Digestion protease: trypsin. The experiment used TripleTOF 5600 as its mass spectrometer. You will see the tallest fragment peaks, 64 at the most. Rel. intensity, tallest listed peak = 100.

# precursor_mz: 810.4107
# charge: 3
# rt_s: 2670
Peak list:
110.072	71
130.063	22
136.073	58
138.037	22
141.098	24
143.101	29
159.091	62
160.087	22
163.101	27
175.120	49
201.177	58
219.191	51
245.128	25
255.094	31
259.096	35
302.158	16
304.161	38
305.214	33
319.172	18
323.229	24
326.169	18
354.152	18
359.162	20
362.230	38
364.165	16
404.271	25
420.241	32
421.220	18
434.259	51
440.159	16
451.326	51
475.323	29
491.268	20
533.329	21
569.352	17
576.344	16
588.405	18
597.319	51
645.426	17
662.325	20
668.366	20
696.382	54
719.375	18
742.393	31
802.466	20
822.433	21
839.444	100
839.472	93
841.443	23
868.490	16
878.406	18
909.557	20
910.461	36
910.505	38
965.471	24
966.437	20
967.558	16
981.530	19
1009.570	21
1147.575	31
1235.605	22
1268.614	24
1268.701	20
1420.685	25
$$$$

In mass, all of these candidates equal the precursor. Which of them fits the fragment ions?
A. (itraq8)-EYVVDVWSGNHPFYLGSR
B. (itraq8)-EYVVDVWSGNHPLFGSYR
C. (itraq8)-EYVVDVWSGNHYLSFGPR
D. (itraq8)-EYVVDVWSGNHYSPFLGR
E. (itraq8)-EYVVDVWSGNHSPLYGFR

A ((itraq8)-EYVVDVWSGNHPFYLGSR). Matched b and y ions by option: 11 for A, 9 for B, 8 for C, 8 for D and 8 for E.

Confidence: 99%
Annotation:
175.120 → y1
319.172 → y3
160.087 → y3++
742.393 → y6
839.444 → y7
1147.575 → y10
1420.685 → y12
434.259 → b1
597.319 → b2
696.382 → b3
910.505 → b5
1009.570 → b6
245.128 → y2-NH3
822.433 → y7-NH3
110.072 → Imm-H
136.073 → Imm-Y
159.091 → Imm-W
305.214 → whole tag